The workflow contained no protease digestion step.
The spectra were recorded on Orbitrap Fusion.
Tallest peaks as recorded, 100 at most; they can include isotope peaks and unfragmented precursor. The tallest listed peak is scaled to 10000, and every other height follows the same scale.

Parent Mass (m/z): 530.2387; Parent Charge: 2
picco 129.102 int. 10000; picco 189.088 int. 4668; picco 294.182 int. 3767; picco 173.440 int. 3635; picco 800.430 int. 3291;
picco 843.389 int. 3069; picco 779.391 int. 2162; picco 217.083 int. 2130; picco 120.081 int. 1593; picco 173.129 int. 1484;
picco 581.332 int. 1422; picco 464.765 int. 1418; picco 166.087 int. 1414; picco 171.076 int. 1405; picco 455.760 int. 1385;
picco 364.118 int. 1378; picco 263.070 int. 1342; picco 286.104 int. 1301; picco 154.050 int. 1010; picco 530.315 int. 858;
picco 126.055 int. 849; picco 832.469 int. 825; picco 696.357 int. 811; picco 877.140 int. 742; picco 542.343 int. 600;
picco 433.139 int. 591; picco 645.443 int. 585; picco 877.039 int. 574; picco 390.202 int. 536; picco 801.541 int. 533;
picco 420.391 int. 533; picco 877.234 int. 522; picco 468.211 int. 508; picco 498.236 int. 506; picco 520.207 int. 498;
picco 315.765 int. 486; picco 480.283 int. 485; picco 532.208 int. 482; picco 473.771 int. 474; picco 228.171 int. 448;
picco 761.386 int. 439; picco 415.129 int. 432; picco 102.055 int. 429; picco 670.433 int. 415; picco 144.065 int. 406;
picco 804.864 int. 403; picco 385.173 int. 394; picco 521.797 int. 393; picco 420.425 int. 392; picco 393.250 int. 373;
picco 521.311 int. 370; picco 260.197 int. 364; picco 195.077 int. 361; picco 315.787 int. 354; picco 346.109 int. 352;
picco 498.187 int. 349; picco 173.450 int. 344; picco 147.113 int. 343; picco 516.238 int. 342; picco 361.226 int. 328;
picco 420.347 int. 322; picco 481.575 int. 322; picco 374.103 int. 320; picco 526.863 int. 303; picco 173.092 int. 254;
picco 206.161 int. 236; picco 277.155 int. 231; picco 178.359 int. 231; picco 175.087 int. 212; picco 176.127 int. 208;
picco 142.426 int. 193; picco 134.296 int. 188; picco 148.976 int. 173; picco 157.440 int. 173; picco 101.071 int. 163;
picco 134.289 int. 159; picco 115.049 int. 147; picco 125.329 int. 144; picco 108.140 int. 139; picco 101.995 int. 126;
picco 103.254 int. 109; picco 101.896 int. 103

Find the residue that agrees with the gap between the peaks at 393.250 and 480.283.
Observed difference: 87.033. Matching residue: serine (S). Residue mass: 87.032.

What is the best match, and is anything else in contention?
SEM[Oxidation]DTSVKF
Reliability: 99%
Competing matches: n/a

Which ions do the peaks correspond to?
102.055 E immonium | 120.081 F immonium | 166.087 y1 | 189.088 a2 | 217.083 b2 | 277.155 y2-NH3 | 294.182 y2 | 346.109 b3-H2O | 364.118 b3 | 393.250 y3 | 480.283 y4 | 498.236 p-CH4SO++ | 581.332 y5 | 696.357 y6 | 779.391 y7-CH4SO | 843.389 y7

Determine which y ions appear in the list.
y1, y2, y3, y4, y5, y6 and y7.

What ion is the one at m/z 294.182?
m/z 294.182 is labelled y2, which refers to the last 2 residues (KF), charge 1+.

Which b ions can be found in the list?
b2 and b3.

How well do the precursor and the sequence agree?
Taking 530.2368 as the calculated m/z, the error equals +3.6 ppm.